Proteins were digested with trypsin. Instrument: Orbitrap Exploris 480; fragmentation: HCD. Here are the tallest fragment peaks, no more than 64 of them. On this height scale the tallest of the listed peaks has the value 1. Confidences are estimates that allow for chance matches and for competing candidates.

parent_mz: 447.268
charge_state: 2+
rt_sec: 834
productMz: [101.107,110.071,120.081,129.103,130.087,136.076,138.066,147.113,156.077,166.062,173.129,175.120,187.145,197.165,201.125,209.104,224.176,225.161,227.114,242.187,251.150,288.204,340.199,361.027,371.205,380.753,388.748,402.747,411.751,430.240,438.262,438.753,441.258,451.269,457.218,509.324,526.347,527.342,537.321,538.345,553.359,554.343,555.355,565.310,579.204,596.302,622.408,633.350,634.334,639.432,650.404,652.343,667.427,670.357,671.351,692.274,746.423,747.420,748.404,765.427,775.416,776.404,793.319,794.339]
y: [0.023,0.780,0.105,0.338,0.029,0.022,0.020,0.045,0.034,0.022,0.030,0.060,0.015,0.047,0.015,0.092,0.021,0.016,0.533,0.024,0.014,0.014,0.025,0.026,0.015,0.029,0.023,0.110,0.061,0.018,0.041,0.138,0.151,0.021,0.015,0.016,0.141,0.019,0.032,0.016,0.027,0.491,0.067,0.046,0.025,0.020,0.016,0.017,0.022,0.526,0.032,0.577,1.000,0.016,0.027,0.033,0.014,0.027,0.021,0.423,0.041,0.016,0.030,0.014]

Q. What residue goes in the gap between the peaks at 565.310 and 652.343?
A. The observed gap, 87.033, agrees with the residue mass of serine (S), 87.032.

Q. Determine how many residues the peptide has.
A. A total of 7 residues.

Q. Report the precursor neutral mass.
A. Subtract 1.00728 from the m/z and multiply the result by 2: 892.521 Da.

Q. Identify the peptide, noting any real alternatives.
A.
  KLSNYLR [99%]

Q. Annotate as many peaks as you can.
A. 652.343 [y5], 765.427 [y6], 438.753 [prec-NH3²⁺], 175.120 [y1], 565.310 [y4], 438.262 [prec-H2O²⁺], 747.420 [y6-H2O], 242.187 [b2], 101.107 [a1], 136.076 [imm Y], 634.334 [y5-H2O], 224.176 [b2-H2O], 748.404 [y6-NH3], 451.269 [y3], 225.161 [b2-NH3], 288.204 [y2]

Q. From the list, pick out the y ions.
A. y1, y2, y3, y4, y5 and y6.